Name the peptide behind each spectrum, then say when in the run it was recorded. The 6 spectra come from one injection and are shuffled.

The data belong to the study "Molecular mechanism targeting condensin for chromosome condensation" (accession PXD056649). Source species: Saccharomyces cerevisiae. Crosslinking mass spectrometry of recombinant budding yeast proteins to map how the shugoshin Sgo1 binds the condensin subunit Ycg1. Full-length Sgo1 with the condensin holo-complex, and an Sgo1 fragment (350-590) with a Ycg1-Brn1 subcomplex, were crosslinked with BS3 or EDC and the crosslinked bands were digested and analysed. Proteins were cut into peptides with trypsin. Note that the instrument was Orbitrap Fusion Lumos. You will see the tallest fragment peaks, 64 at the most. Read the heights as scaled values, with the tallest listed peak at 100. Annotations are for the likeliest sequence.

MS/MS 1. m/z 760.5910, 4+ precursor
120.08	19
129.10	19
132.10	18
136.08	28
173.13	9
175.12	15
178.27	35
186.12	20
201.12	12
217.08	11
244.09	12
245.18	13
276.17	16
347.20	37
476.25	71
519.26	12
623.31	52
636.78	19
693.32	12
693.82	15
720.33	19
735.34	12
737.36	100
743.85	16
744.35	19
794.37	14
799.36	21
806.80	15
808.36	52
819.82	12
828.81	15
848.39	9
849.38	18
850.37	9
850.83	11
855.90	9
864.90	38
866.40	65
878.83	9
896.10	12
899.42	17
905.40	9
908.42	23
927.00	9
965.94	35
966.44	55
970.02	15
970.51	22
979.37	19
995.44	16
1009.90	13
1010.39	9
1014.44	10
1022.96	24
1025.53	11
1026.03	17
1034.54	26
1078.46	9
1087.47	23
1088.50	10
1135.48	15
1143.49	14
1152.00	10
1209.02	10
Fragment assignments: 175.12 [y1], 347.20 [y3], 476.25 [y4], 623.31 [y5], 737.36 [y6], 866.40 [y7], 995.44 [y8], 276.17 [b2], 519.26 [b4], 905.40 [b7], 1135.48 [b9], 636.78 [b10++], 693.32 [b11++], 743.85 [b12++], 808.36 [b13++], 864.90 [b14++], 908.42 [b15++], 965.94 [b16++], 1022.96 [b17++], 1087.47 [b18++], 1152.00 [b19++], 1209.02 [b20++], 720.33 [y6-NH3], 848.39 [y7-H2O], 849.38 [y7-NH3], 799.36 [b13-H2O++], 855.90 [b14-H2O++], 899.42 [b15-H2O++], 1014.44 [b17-NH3++], 1078.46 [b18-H2O++], 1143.49 [b19-NH3++], 173.13 [internal LS-CO], 201.12 [internal LS], 244.09 [internal QD], 120.08 [imm F], 693.82 [b11++ M+1], 744.35 [b12++ M+1], 966.44 [b16++ M+1]
Candidate peptides: {"KFQDEEQTEHLTELSDNEENFEATR": "high, 99%"}
Recorded at 70.1 min

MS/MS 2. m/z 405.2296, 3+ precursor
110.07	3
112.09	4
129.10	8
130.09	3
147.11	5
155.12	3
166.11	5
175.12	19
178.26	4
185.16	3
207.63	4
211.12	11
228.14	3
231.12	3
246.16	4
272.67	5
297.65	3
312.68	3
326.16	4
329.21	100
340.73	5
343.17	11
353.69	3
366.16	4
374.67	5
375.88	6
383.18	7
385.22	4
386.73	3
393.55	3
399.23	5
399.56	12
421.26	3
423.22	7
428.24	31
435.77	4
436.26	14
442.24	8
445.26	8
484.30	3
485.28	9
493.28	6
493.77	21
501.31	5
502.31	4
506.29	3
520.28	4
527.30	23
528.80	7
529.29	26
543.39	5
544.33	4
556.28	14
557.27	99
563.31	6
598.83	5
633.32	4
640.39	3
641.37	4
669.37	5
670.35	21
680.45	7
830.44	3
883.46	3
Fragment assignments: 175.12 [y1], 166.11 [y2++], 445.26 [y3], 544.33 [y4], 272.67 [y4++], 329.21 [y5++], 386.73 [y6++], 436.26 [y7++], 493.77 [y8++], 228.14 [b2], 343.17 [b3], 442.24 [b4], 557.27 [b5], 670.35 [b6], 385.22 [b7++], 883.46 [b8], 520.28 [b9++], 428.24 [y3-NH3], 527.30 [y4-NH3], 640.39 [y5-NH3], 563.31 [y9-NH3++], 211.12 [b2-NH3], 399.23 [precursor-H2O+++], 399.56 [precursor-NH3+++], 112.09 [imm R-NH3]
Candidate peptides: {"ARDVN(deam)IVNRR": "high, 99%"}
Recorded at 34.2 min

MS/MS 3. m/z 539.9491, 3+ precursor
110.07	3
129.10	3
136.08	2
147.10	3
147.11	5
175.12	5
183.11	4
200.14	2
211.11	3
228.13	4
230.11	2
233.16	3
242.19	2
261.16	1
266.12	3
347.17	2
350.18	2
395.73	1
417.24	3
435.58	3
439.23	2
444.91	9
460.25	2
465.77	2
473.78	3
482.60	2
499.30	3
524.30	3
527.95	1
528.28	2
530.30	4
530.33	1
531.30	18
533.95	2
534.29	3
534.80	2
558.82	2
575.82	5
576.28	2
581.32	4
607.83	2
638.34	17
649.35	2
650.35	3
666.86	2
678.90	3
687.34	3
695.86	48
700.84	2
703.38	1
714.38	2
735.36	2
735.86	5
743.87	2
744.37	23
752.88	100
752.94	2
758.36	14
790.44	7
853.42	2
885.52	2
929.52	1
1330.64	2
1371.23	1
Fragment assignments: 175.12 [y1], 417.24 [y3], 790.44 [y6], 395.73 [y6++], 473.78 [y7++], 524.30 [y8++], 581.32 [y9++], 638.34 [y10++], 695.86 [y11++], 752.88 [y12++], 228.13 [b2], 929.52 [y7-NH3], 687.34 [y11-NH3++], 743.87 [y12-H2O++], 744.37 [y12-NH3++], 211.11 [b2-NH3], 200.14 [a2], 533.95 [precursor-H2O+++], 136.08 [imm Y], 534.29 [precursor-H2O+++ M+1]
Candidate peptides: {"INDNNTRPYILER": "high, 99%"}
Recorded at 54.7 min

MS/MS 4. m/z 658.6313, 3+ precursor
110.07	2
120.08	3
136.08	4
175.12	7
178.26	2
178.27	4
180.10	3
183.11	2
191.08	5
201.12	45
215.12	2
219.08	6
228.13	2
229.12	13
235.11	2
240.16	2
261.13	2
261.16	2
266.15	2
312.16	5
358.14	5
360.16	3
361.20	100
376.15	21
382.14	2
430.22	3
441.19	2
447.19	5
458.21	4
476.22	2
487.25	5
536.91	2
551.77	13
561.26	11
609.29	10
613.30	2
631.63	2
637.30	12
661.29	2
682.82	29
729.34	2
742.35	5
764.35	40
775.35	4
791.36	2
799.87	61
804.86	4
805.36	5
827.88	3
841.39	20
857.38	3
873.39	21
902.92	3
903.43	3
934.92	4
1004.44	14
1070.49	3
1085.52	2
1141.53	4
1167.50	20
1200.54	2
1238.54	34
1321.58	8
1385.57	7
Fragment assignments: 175.12 [y1], 361.20 [y2], 476.22 [y3], 487.25 [y7++], 551.77 [y8++], 609.29 [y9++], 682.82 [y10++], 764.35 [y11++], 799.87 [y12++], 873.39 [y13++], 229.12 [b2], 376.15 [b3], 447.19 [b4], 458.21 [y3-H2O], 729.34 [y5-NH3], 1085.52 [y8-NH3], 1200.54 [y9-NH3], 791.36 [y12-NH3++], 841.39 [y13-CH4SO++], 312.16 [b3-CH4SO], 358.14 [b3-H2O], 201.12 [a2], 637.30 [precursor-CH4SO+++], 191.08 [internal M(ox)A-CO], 219.08 [internal M(ox)A], 228.13 [internal NL], 235.11 [internal AY], 261.13 [internal LM(ox)], 382.14 [internal M(ox)AY], 120.08 [imm F], 136.08 [imm Y]
Candidate peptides: {"DLM(ox)AYFDENLNRN(deam)WR": "high, 99%"}
Recorded at 97.6 min

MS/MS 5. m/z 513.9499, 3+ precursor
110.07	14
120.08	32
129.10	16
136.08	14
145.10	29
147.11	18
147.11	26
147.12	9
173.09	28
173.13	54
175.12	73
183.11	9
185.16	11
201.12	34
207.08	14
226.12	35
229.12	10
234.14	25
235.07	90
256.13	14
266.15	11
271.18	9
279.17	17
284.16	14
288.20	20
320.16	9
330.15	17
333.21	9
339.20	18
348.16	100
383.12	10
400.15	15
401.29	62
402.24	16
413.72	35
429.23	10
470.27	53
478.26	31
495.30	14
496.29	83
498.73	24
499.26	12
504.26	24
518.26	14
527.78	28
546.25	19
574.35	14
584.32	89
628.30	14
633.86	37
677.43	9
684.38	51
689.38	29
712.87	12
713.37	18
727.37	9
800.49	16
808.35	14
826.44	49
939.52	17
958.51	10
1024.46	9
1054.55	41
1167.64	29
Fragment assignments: 147.11 [y1], 234.14 [y2], 333.21 [y3], 574.35 [y5], 689.38 [y6], 826.44 [y7], 413.72 [y7++], 939.52 [y8], 470.27 [y8++], 1054.55 [y9], 527.78 [y9++], 1167.64 [y10], 584.32 [y10++], 633.86 [y11++], 684.38 [y12++], 173.09 [b2], 129.10 [y1-H2O], 279.17 [y5-NH3++], 256.13 [b3-H2O], 145.10 [a2], 429.23 [internal TVID], 110.07 [imm H]
Candidate peptides: {"ATTVIDIHDLQVSK": "high, 99%"}
Recorded at 75.9 min

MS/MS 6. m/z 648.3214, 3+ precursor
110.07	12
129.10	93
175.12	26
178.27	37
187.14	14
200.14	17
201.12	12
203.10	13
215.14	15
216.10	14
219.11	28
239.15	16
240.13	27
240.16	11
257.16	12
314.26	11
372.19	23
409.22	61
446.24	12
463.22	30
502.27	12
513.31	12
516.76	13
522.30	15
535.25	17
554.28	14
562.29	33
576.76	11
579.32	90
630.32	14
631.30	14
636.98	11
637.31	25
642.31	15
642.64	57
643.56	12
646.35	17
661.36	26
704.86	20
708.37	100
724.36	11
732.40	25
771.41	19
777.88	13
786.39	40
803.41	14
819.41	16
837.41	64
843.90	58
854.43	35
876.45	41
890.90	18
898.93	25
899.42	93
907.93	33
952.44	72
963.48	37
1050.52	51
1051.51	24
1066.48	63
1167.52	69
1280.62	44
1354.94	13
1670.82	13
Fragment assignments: 175.12 [y1], 409.22 [y3], 522.30 [y4], 579.32 [y5], 708.37 [y6], 837.41 [y7], 952.44 [y8], 1066.48 [y9], 1167.52 [y10], 1280.62 [y11], 704.86 [y12++], 786.39 [y13++], 843.90 [y14++], 907.93 [y15++], 257.16 [b2], 372.19 [b3], 535.25 [b4], 562.29 [y5-NH3], 777.88 [y13-NH3++], 898.93 [y15-H2O++], 899.42 [y15-NH3++], 239.15 [b2-H2O], 240.13 [b2-NH3], 642.31 [precursor-H2O+++], 642.64 [precursor-NH3+++], 187.14 [internal LT-CO], 215.14 [internal LT], 216.10 [internal TN]
Candidate peptides: {"KQN(deam)YKLTNDEEGIFSR": "high, 99%"}
Recorded at 63.0 min